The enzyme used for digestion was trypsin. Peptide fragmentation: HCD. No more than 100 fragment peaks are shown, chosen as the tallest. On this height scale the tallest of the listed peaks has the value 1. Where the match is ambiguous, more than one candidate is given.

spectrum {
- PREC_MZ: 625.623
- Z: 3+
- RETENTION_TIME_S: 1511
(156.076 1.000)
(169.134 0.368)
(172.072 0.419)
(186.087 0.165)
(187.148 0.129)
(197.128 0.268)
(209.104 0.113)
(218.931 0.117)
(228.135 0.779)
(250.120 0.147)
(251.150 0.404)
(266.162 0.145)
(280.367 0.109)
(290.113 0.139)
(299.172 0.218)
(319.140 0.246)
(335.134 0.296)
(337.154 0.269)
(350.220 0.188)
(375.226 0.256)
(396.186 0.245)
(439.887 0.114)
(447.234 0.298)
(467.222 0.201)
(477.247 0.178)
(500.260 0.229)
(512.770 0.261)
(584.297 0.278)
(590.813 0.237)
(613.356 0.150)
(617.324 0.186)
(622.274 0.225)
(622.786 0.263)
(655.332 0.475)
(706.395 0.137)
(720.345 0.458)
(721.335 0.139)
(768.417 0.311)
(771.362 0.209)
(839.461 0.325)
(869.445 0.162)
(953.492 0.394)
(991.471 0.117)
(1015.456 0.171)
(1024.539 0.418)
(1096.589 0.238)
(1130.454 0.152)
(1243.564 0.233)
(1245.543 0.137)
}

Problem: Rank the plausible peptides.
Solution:
  NGYTPVLDCHTSHISCK - secure

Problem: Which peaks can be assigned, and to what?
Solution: b2 = 172.072, y2 = 250.120, y3-H2O = 319.140, b3 = 335.134, y3 = 337.154, y11²⁺ = 622.274, y13²⁺ = 720.345, y9 = 1015.456, y10 = 1130.454, y11 = 1243.564